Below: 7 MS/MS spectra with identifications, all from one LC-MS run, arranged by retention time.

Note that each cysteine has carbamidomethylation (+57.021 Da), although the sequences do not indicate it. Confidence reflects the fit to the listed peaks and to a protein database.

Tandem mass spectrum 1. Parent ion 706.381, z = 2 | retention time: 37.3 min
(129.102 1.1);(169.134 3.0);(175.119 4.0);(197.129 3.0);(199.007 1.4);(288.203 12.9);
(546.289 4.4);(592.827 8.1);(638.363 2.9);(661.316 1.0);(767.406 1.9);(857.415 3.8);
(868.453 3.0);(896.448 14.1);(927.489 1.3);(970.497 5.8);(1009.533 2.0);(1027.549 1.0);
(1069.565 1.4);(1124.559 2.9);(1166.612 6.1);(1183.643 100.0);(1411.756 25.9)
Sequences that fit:
#1 IDPVIGRDEEIR, fairly high, 90%
Monoisotopic mass: 1410.7467 Da
Ions assigned: 169.134 is int. PV-CO | 175.119 is y(1) | 197.129 is int. PV | 288.203 is y(2) | 546.289 is y(4) | 638.363 is int. PVIGRD | 661.316 is y(5) | 857.415 is y(7)-NH3 | 970.497 is y(8)-NH3 | 1069.565 is y(9)-NH3 | 1124.559 is b(10) | 1166.612 is y(10)-NH3 | 1183.643 is y(10) | 1411.756 is precursor

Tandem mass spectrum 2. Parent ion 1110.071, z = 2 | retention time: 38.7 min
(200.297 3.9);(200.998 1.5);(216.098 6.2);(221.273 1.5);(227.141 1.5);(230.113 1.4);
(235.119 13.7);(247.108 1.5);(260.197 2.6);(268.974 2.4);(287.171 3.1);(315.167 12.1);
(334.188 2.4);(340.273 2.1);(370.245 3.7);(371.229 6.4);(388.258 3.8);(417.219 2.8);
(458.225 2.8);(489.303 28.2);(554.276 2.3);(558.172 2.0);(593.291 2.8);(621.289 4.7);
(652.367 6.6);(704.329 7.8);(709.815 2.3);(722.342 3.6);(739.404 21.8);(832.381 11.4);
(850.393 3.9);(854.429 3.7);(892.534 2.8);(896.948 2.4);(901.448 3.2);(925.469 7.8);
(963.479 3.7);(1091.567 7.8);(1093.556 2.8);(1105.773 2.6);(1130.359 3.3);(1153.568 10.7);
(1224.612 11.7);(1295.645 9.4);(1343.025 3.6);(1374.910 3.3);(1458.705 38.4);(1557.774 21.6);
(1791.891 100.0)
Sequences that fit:
#1 SGAVIPHVYAAGEVTGGVHGANR, fairly high, 90%
Monoisotopic mass: 2218.1243 Da
Ions assigned: 216.098 is b(3) | 235.119 is int. PH | 287.171 is a(4) | 315.167 is b(4) | 334.188 is int. PHV | 417.219 is y(4) | 554.276 is y(5) | 1153.568 is y(12) | 1224.612 is y(13) | 1295.645 is y(14) | 1458.705 is y(15) | 1557.774 is y(16) | 1791.891 is y(18)

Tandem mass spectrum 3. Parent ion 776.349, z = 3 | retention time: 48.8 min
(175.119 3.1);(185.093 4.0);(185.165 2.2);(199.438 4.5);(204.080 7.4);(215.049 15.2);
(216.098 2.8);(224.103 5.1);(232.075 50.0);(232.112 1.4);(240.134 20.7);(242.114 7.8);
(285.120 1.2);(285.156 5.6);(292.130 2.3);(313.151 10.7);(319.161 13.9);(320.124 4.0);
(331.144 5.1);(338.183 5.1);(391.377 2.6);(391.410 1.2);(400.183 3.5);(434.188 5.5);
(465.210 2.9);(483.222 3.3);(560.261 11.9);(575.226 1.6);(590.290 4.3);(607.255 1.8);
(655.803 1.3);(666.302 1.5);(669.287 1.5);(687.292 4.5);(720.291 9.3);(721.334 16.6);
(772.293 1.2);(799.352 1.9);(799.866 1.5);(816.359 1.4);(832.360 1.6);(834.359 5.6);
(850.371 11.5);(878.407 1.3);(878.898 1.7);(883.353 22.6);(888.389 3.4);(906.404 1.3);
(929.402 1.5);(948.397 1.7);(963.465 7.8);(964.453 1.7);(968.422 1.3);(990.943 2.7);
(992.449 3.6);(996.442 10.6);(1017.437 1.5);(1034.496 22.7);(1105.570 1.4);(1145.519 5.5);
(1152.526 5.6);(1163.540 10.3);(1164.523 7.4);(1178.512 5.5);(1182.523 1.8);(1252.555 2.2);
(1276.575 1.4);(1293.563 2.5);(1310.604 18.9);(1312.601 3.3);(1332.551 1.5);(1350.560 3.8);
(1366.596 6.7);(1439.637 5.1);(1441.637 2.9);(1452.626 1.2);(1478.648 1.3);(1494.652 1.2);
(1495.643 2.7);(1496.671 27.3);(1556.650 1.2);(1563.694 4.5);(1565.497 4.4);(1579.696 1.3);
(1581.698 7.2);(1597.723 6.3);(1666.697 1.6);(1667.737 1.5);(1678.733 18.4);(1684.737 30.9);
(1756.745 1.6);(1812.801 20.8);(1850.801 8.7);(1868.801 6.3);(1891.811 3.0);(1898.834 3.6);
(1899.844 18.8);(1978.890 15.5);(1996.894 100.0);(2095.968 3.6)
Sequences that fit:
#1 ACVPSGASTGEFEALEMRDGDK, high, 99%
Monoisotopic mass: 2326.0206 Da
Source protein: Enolase (eno, A0AAE6M6D2)
Ions assigned: 185.093 is int. PS | 204.080 is a(2) | 216.098 is int. SGA | 224.103 is int. PSG-H2O | 232.075 is b(2) | 242.114 is int. PSG | 313.151 is int. PSGA | 319.161 is y(3) | 331.144 is b(3) | 400.183 is int. PSGAS | 434.188 is y(4) | 590.290 is y(5) | 655.803 is y(11)++ | 666.302 is y(19)+++ | 721.334 is y(6) | 799.352 is y(14)++ | 832.360 is y(7)-H2O | 834.359 is y(15)-NH3++ | 850.371 is y(7) | 878.407 is y(16)++ | 888.389 is b(10) | 963.465 is y(8) | 996.442 is b(19)-NH3++ | 1017.437 is b(11) | 1034.496 is y(9) | 1145.519 is y(10)-H2O | 1163.540 is y(10) | 1293.563 is b(13) | 1310.604 is y(11) | 1439.637 is y(12) | 1478.648 is y(13)-H2O | 1496.671 is y(13) | 1579.696 is y(14)-H2O | 1597.723 is y(14) | 1667.737 is y(15)-NH3 | 1684.737 is y(15) | 1812.801 is y(17) | 1899.844 is y(18) | 1978.890 is y(19)-H2O | 1996.894 is y(19) | 2095.968 is y(20)

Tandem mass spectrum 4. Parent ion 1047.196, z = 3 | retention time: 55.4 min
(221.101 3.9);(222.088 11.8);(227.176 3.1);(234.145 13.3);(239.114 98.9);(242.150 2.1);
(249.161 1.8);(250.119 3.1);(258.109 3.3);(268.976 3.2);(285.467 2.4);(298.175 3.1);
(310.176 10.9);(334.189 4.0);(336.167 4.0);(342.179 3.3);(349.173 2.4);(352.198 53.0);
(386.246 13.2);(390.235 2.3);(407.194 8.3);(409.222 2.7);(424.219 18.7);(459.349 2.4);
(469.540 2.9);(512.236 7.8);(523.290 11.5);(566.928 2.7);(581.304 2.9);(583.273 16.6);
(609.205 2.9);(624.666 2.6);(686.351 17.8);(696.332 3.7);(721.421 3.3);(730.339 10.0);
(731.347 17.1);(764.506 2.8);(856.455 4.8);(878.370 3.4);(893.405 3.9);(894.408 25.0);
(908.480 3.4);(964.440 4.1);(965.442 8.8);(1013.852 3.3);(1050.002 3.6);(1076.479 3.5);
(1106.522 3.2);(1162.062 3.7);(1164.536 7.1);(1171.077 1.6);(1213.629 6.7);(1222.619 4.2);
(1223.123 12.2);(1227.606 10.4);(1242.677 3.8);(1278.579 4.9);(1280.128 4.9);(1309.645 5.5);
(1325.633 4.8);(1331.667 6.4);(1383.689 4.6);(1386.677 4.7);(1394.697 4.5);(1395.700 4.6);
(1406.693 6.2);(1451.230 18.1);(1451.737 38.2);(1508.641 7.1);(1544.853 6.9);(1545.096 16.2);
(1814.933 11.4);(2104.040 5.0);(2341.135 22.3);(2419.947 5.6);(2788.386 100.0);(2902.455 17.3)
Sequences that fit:
#1 THIGATDDNSSLIYLRPETAQGIYVNYK, fairly high, 90%
Monoisotopic mass: 3138.5622 Da
Source protein: Glycine--tRNA ligase (glyQS, A0A0B7GZ58)
Ions assigned: 221.101 is b(2)-H2O | 227.176 is int. LI | 239.114 is b(2) | 242.150 is int. IGA | 310.176 is y(2) | 334.189 is b(3)-H2O | 352.198 is b(3) | 407.194 is y(3)-NH3 | 409.222 is b(4) | 424.219 is y(3) | 523.290 is y(4) | 581.304 is b(6) | 686.351 is y(5) | 696.332 is b(7) | 856.455 is y(7) | 1162.062 is b(22)-H2O++ | 1171.077 is b(22)++ | 1213.629 is y(21)-H2O++ | 1222.619 is y(21)++ | 1223.123 is y(21)++ M+1 | 1227.606 is b(23)++ | 1280.128 is y(22)++ | 1325.633 is b(13) | 1394.697 is y(25)++ | 1406.693 is b(26)-H2O++ | 1451.230 is y(26)++ | 1451.737 is y(26)++ M+1 | 1814.933 is y(15) | 2341.135 is b(22) | 2788.386 is y(25)

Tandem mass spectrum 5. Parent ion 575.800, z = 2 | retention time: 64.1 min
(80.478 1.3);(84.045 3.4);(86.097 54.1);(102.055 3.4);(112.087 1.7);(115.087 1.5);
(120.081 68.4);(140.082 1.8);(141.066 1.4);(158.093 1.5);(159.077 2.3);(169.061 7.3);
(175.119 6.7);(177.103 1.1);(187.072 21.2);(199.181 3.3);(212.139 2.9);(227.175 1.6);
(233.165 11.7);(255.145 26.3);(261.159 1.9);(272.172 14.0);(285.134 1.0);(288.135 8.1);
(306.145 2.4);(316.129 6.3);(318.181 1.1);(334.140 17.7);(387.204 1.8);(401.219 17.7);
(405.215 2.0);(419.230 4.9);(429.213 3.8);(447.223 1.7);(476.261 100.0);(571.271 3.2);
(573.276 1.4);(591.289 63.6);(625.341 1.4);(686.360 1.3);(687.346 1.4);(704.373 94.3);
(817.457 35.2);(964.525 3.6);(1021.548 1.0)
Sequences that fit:
#1 EGFILDGFPR, high, 99%
Monoisotopic mass: 1149.5819 Da
Source protein: Adenylate kinase (adk, A0A0B7GTS1)
Ions assigned: 84.045 is E-H2O immonium | 86.097 is L/I immonium | 102.055 is a(1) | 112.087 is R-NH3 immonium | 120.081 is F immonium | 158.093 is y(1)-NH3 | 159.077 is a(2) | 169.061 is b(2)-H2O | 175.119 is y(1) | 187.072 is b(2) | 199.181 is int. IL-CO | 227.175 is int. IL | 233.165 is int. FI-CO | 255.145 is y(2)-NH3 | 261.159 is int. FI | 272.172 is y(2) | 306.145 is a(3) | 316.129 is b(3)-H2O | 318.181 is int. GFI | 334.140 is b(3) | 419.230 is a(4) | 429.213 is b(4)-H2O | 447.223 is b(4) | 476.261 is y(4) | 573.276 is y(5)-H2O | 591.289 is y(5) | 686.360 is y(6)-H2O | 687.346 is y(6)-NH3 | 704.373 is y(6) | 817.457 is y(7) | 964.525 is y(8) | 1021.548 is y(9)

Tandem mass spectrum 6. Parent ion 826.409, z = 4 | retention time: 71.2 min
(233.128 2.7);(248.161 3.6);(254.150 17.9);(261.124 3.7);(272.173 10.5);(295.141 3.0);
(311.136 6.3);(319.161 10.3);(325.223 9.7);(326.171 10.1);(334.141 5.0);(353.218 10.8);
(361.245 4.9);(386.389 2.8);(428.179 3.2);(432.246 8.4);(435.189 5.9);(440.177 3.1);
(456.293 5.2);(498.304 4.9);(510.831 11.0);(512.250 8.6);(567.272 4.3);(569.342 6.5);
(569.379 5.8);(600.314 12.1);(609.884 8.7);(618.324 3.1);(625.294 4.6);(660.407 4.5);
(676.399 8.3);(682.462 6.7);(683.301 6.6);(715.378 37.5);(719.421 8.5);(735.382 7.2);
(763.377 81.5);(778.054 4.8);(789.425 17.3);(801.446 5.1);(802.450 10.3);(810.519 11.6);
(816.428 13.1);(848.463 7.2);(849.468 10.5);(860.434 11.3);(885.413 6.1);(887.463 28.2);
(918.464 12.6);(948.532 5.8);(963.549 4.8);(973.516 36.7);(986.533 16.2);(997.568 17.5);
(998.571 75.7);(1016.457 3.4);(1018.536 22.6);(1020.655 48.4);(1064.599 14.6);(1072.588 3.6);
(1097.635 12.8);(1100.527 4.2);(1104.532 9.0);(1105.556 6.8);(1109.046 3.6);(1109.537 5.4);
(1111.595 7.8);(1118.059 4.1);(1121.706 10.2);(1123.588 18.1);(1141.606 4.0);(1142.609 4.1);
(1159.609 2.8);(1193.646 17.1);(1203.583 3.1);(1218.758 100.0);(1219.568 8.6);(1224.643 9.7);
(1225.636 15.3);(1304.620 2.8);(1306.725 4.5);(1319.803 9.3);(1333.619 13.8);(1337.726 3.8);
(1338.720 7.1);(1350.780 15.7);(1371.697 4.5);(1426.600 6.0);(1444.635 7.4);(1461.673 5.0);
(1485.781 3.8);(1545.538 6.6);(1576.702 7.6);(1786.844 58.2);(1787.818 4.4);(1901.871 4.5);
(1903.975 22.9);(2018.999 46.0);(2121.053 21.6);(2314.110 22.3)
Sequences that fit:
#1 KWVDAYPIVSIEDPLDQNDWEGYAHITK, high, 99%
Monoisotopic mass: 3301.5932 Da
Source protein: Enolase (eno, A0AAE6M6D2)
Ions assigned: 248.161 is y(2) | 326.171 is int. DPL | 361.245 is y(3) | 498.304 is y(4) | 512.250 is b(4)-NH3 | 569.342 is y(5) | 600.314 is b(5) | 683.301 is int. PLDQND | 715.378 is y(6)-NH3 | 735.382 is a(6) | 763.377 is b(6) | 789.425 is y(7) | 860.434 is b(7) | 885.413 is y(15)-NH3++ | 918.464 is y(8) | 973.516 is b(8) | 1072.588 is b(9) | 1141.606 is b(10)-H2O | 1142.609 is b(10)-H2O M+1 | 1159.609 is b(10) | 1219.568 is y(10) | 1333.619 is y(11) | 1444.635 is y(12)-NH3 | 1461.673 is y(12) | 1576.702 is y(13) | 1786.844 is y(15) | 1901.871 is y(16)
Looks chimeric with: GFETPTPIQILAIPR (2+), giving 272.173 is y(2) | 334.141 is b(3) | 435.189 is b(4) | 456.293 is y(4) | 569.379 is y(5) | 682.462 is y(6) | 810.519 is y(7) | 1020.655 is y(9) | 1121.706 is y(10) | 1218.758 is y(11) | 1319.803 is y(12)

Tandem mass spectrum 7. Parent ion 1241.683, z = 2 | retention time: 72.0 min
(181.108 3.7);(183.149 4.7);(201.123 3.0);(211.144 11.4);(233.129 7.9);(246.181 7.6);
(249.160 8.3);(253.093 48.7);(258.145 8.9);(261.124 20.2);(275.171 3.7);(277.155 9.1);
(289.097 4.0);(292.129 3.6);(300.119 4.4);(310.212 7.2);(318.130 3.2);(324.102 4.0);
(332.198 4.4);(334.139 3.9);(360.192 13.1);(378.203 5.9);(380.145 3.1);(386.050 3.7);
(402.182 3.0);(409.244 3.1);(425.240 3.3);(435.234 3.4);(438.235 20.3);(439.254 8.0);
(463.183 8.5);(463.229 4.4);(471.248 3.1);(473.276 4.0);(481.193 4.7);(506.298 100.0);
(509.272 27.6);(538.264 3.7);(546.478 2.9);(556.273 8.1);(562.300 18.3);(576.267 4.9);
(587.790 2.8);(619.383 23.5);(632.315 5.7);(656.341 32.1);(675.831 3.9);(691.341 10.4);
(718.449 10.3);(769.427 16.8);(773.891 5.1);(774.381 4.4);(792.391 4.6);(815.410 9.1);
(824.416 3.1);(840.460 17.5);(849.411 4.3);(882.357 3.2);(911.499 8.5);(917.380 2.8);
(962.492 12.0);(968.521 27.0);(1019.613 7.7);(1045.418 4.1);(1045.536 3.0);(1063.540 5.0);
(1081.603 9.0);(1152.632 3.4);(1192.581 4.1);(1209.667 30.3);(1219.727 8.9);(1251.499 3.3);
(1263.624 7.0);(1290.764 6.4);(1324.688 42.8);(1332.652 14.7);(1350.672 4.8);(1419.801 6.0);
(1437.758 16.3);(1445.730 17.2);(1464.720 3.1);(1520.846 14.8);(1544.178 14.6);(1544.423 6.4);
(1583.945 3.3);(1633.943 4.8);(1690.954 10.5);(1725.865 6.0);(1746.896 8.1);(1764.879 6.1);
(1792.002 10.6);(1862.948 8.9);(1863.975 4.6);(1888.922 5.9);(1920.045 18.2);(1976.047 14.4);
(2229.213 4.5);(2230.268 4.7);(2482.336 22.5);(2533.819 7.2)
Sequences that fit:
#1 HDPLVETGLTEASLTTVVLPYVK, high, 99%
Monoisotopic mass: 2481.3367 Da
Source protein: Dipeptidase (TPHV1_60002, A0A0B7GWI7)
Ions assigned: 183.149 is int. PL-CO | 201.123 is int. SL | 211.144 is int. PL | 233.129 is int. PY-CO | 246.181 is y(2) | 253.093 is b(2) | 261.124 is int. PY | 310.212 is int. PLV | 360.192 is int. PYV | 409.244 is y(3) | 425.240 is int. DPLV | 435.234 is a(4) | 439.254 is int. PLVE | 463.229 is b(4) | 473.276 is int. VLPY | 506.298 is y(4) | 562.300 is b(5) | 587.790 is b(11)-H2O++ | 619.383 is y(5) | 632.315 is b(12)++ | 675.831 is b(13)++ | 691.341 is b(6) | 718.449 is y(6) | 773.891 is b(15)-H2O++ | 774.381 is b(7)-H2O | 792.391 is b(7) | 824.416 is b(16)-H2O++ | 849.411 is b(8) | 962.492 is b(9) | 1019.613 is y(9) | 1045.536 is b(10)-H2O | 1063.540 is b(10) | 1192.581 is b(11) | 1219.727 is y(11) | 1263.624 is b(12) | 1290.764 is y(12) | 1332.652 is b(13)-H2O | 1350.672 is b(13) | 1419.801 is y(13) | 1445.730 is b(14)-H2O | 1520.846 is y(14) | 1633.943 is y(15) | 1690.954 is y(16) | 1746.896 is b(17)-H2O | 1764.879 is b(17) | 1792.002 is y(17) | 1863.975 is b(18) | 2230.268 is y(21) | 2482.336 is precursor

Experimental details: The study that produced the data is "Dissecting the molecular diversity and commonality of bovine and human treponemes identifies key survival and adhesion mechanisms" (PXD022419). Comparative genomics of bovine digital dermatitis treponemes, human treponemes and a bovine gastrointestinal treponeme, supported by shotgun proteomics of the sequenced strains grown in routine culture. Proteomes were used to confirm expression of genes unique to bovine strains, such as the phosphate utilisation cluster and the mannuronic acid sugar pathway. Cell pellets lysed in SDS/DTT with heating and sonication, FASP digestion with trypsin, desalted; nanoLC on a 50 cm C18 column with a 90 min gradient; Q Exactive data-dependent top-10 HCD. The sample: organism: Treponema phagedenis; material: cell pellet. Protein cleavage by trypsin. Data were collected on Q Exactive.